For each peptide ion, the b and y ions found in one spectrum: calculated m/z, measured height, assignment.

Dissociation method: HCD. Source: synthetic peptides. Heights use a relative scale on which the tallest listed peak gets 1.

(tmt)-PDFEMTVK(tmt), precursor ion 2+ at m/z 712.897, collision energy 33
BEGIN PEAKS
376.2757(0.660) = y1
442.2499(1.000) = b2
475.3441(0.210) = y2
576.3918(0.300) = y3
589.3184(0.140) = b3
707.4323(0.340) = y4
718.3609(0.420) = b4
836.4749(0.140) = y5
849.4014(0.160) = b5
950.4491(0.170) = b6
983.5433(0.360) = y6
1049.5175(0.120) = b7
1098.5703(0.030) = y7
END PEAKS

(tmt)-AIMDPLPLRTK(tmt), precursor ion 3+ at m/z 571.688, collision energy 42
BEGIN PEAKS
301.2073(0.230) = b1
317.2159(0.010) = y3++
376.2757(0.120) = y1
414.2914(0.200) = b2
422.2843(0.150) = y5++
477.3234(0.110) = y2
478.8264(0.030) = y6++
527.3527(1.000) = y7++
545.3318(0.110) = b3
633.4245(0.010) = y3
660.3588(0.690) = b4
669.3943(0.020) = b10++
706.9285(0.020) = y10++
757.4116(0.020) = b5
843.5613(0.080) = y5
870.4957(0.030) = b6
956.6454(0.020) = y6
1053.6982(0.040) = y7
END PEAKS

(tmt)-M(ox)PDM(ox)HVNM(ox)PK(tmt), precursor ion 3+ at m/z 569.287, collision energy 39
BEGIN PEAKS
237.1679(0.030) = y2++
310.6856(0.020) = y3++
367.7071(0.010) = y4++
376.2757(0.140) = y1
377.2056(0.090) = b1
437.1935(0.250) = b5++
473.3285(1.000) = y2
485.7707(0.040) = y6++
486.7277(0.060) = b6++
543.7491(0.080) = b7++
559.2884(0.040) = y7++
589.2853(0.180) = b3
617.2668(0.010) = b8++
620.3639(0.070) = y3
665.3282(0.020) = y9++
734.4068(0.200) = y4
736.3207(0.120) = b4
833.4752(0.040) = y5
873.3796(0.020) = b5
END PEAKS

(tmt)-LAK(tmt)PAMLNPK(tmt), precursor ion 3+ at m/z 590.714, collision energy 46
BEGIN PEAKS
343.2543(0.440) = b1
376.2757(0.420) = y1
386.2783(0.230) = b3++
414.2914(0.360) = b2
434.8047(0.020) = b4++
470.3232(0.380) = b5++
473.3285(1.000) = y2
535.8434(0.160) = b6++
587.3714(0.140) = y3
592.3855(0.020) = b7++
649.4070(0.040) = b8++
700.4555(0.080) = y4
771.5493(0.160) = b3
831.4960(0.030) = y5
939.6392(0.050) = b5
999.5859(0.090) = y7
1070.6797(0.050) = b6
END PEAKS

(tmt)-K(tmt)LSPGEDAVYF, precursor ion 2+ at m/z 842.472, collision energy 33
BEGIN PEAKS
166.0863(0.010) = y1
329.1496(0.090) = y2
471.3128(0.020) = b5++
535.8342(0.070) = b6++
587.4281(0.050) = b1
593.3476(1.000) = b7++
628.8661(0.950) = b8++
678.4004(0.430) = b9++
700.5121(0.030) = b2
759.9321(0.070) = b10++
787.5442(0.070) = b3
1070.6610(0.010) = b6
1185.6880(0.050) = b7
1256.7251(0.040) = b8
1355.7935(0.020) = b9
END PEAKS

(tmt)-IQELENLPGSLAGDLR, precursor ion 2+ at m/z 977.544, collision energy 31
BEGIN PEAKS
175.1190(0.080) = y1
288.2030(1.000) = y2
343.2543(0.230) = b1
460.2514(0.020) = y4
471.3128(0.110) = b2
531.2885(0.040) = y5
600.3555(0.180) = b3
644.3726(0.020) = y6
713.4395(0.110) = b4
731.4046(0.020) = y7
788.4261(0.030) = y8
842.4821(0.170) = b5
885.4789(0.440) = y9
956.5250(0.290) = b6
998.5629(0.080) = y10
1069.6091(0.490) = b7
1112.6058(0.140) = y11
1223.6833(0.020) = b9
1241.6484(0.090) = y12
1310.7153(0.030) = b10
1354.7325(0.110) = y13
1423.7994(0.020) = b11
1483.7751(0.070) = y14
1494.8365(0.030) = b12
1611.8336(0.150) = y15
1666.8849(0.310) = b14
1779.9690(0.030) = b15
END PEAKS

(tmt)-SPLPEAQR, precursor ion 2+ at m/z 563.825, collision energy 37
BEGIN PEAKS
300.6586(0.020) = y5++
303.1775(0.040) = y2
317.2022(0.710) = b1
374.2146(1.000) = y3
414.2550(0.030) = b2
503.2572(0.010) = y4
527.3391(0.950) = b3
600.3100(0.330) = y5
624.3918(0.020) = b4
713.3940(0.060) = y6
753.4344(0.610) = b5
810.4468(0.980) = y7
824.4716(0.120) = b6
END PEAKS

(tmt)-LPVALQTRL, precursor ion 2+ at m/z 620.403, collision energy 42
BEGIN PEAKS
132.1019(0.010) = y1
288.2030(0.060) = y2
343.2543(1.000) = b1
389.2507(0.060) = y3
440.3070(0.050) = b2
517.3093(0.070) = y4
539.3754(0.180) = b3
554.8557(0.040) = b8++
610.4125(0.420) = b4
630.3933(0.050) = y5
701.4304(0.120) = y6
723.4966(0.140) = b5
800.4988(0.060) = y7
851.5552(0.050) = b6
897.5516(0.800) = y8
952.6029(0.020) = b7
END PEAKS

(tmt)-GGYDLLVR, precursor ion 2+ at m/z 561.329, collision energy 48
BEGIN PEAKS
175.1190(0.740) = y1
274.1874(0.090) = y2
287.1917(0.060) = b1
344.2131(0.090) = b2
387.2714(0.040) = y3
500.3555(0.280) = y4
507.2765(0.120) = b3
615.3824(0.020) = y5
622.3034(1.000) = b4
735.3875(0.150) = b5
848.4716(0.020) = b6
END PEAKS

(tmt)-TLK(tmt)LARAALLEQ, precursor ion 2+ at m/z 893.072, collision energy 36
BEGIN PEAKS
147.0764(0.180) = y1
276.1190(0.030) = y2
331.2179(0.190) = b1
389.2031(0.030) = y3
444.3019(0.090) = b2
571.3947(0.250) = b6++
606.9133(0.130) = b7++
642.4318(0.460) = b8++
698.9739(0.460) = b9++
727.9664(0.060) = y11++
755.5159(0.540) = b10++
800.4625(0.070) = y7
801.5599(0.100) = b3
820.0372(1.000) = b11++
914.6439(0.060) = b4
984.5837(0.110) = y9
985.6810(0.060) = b5
1341.8416(0.060) = y10
1396.9404(0.050) = b9
1454.9257(0.120) = y11
1639.0671(0.030) = b11
END PEAKS

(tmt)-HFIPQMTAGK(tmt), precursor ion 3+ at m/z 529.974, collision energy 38
BEGIN PEAKS
257.6524(0.040) = b2++
314.1944(0.100) = b3++
362.7208(0.040) = b4++
367.2291(0.420) = b1
376.2757(0.130) = y1
426.7501(0.090) = b5++
433.2972(0.620) = y2
481.2705(0.030) = y7++
504.3343(0.530) = y3
514.2975(0.890) = b2
605.3820(0.510) = y4
627.3816(1.000) = b3
736.4225(0.320) = y5
852.4929(0.100) = b5
864.4811(0.040) = y6
961.5338(0.030) = y7
END PEAKS

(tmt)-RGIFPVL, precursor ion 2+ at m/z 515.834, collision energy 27
BEGIN PEAKS
132.1019(0.060) = y1
231.1703(0.010) = y2
328.2231(0.130) = y3
352.2263(0.140) = b4++
386.2713(0.010) = b1
400.7527(0.390) = b5++
450.2869(1.000) = b6++
475.2915(0.030) = y4
556.3768(0.040) = b3
703.4453(0.120) = b4
899.5665(0.050) = b6
END PEAKS

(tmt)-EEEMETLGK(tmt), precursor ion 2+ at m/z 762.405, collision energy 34
BEGIN PEAKS
359.2128(0.630) = b1
376.2757(0.370) = y1
433.2972(1.000) = y2
488.2554(0.580) = b2
546.3813(0.480) = y3
617.2980(0.750) = b3
647.4290(0.700) = y4
748.3385(0.440) = b4
776.4716(0.410) = y5
877.3810(0.700) = b5
907.5120(0.420) = y6
978.4288(0.500) = b6
1036.5546(0.340) = y7
1091.5128(0.320) = b7
1148.5343(0.190) = b8
1165.5972(0.370) = y8
END PEAKS

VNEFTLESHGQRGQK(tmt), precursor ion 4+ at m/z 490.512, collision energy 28
BEGIN PEAKS
214.1186(0.115) = b2
343.1612(0.034) = b3
347.2035(0.023) = y7+++
376.2141(0.034) = y8+++
376.2757(0.080) = y1
419.2283(0.057) = y9+++
451.7721(0.126) = y6++
456.9230(0.172) = y10+++
490.6056(1.000) = y11+++
504.3343(0.023) = y2
520.3016(0.080) = y7++
539.6284(0.379) = y12+++
561.3558(0.023) = y3
563.8176(0.172) = y8++
582.6426(0.437) = y13+++
620.6569(0.494) = y14+++
628.3389(0.230) = y9++
684.8809(0.126) = y10++
735.4047(0.172) = y11++
808.9390(0.080) = y12++
END PEAKS